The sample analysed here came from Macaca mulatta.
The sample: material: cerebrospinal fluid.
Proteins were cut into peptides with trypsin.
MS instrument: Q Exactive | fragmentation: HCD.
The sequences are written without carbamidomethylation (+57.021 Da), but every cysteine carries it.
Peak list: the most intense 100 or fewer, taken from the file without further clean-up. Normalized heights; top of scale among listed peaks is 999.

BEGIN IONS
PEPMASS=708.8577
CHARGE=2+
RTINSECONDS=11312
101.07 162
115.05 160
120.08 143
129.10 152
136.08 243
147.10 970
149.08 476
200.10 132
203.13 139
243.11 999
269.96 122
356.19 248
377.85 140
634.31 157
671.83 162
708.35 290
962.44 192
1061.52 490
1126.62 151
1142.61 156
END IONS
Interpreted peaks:
b(2): 243.11
y(9): 1061.52
b(3): 356.19
y(8): 962.44
imm. Q: 101.07
b(1): 115.05
y(1)-H2O: 129.10
Suggested sequence: (carb)-AQLVEEWANSVK
Confidence in the match: 35%
Other contenders: other (confidence 65%)